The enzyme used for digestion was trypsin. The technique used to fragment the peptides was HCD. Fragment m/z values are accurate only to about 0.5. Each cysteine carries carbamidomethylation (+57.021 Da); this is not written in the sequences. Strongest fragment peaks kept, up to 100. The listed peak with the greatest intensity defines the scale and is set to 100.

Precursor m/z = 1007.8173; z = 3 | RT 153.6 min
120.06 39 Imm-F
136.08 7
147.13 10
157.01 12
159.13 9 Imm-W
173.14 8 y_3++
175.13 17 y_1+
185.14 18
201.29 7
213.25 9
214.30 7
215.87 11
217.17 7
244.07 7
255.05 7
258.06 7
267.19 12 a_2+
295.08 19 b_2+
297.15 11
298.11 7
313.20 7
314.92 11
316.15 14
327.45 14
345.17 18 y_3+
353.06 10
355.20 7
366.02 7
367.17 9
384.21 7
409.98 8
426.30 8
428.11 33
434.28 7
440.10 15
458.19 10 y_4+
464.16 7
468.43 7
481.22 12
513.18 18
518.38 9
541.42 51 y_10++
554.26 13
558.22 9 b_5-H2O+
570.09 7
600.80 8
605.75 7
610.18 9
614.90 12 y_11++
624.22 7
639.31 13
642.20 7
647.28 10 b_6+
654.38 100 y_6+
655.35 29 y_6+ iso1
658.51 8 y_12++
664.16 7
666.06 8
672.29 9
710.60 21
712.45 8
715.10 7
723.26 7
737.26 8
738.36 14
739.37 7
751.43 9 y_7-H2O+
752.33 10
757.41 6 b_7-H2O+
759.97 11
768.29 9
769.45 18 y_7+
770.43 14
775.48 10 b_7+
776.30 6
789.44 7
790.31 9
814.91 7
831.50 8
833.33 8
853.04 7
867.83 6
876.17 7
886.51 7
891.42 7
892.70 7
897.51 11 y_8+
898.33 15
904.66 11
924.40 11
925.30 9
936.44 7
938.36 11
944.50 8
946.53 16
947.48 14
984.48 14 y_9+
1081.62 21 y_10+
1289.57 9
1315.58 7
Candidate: FFPSPAQEGAWESQGSSFPSQDPVLGLR - high, 99%
Formula: C137H197N35O43
Mass error: -0.1 ppm
Backbone bonds with an ion: 13 of 27
Precursor neutral mass: 3020.430 Da